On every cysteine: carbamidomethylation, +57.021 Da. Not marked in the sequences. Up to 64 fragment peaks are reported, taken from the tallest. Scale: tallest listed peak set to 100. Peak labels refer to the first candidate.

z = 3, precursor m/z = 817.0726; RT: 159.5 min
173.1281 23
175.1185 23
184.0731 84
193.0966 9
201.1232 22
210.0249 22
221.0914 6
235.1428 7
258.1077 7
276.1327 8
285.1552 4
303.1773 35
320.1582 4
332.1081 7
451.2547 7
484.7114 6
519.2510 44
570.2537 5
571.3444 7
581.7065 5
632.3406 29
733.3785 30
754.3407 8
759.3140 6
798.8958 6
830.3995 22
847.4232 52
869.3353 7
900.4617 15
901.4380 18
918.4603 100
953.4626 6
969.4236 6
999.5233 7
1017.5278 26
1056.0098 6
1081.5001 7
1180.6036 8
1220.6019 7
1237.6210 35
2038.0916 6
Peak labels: 175.1185 y1 | 303.1773 y2 | 519.2510 y4 | 632.3406 y5 | 733.3785 y6 | 847.4232 y7 | 918.4603 y8 | 1017.5278 y9 | 1180.6036 y10 | 1237.6210 y11 | 754.3407 b6 | 830.3995 y7-17 | 900.4617 y8-18 | 901.4380 y8-17 | 999.5233 y9-18 | 1220.6019 y11-17 | 1081.5001 b9-18 | 173.1281 LS-28 internal | 193.0966 GY-28 internal | 201.1232 LS internal | 221.0914 GY internal | 258.1077 QE internal | 276.1327 FQ internal | 285.1552 VAN internal | 320.1582 GYV internal
Match: VSFQEYMTLIGYVANTLSEQR - 99%
PTMs: none | Formula: C109H169N27O35S | Theoretical neutral mass: 2448.1995 Da | Explained intensity: 74% | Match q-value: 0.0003 | Taxon: Salmo salar | Order not fixed by the main ion series: V1-Y6, M7-I10, S18-E19

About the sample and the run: The sample material stems from Salmo salar. Sample details: material: blood plasma. Protease for the digest: trypsin. The experiment used Q Exactive as its mass spectrometer.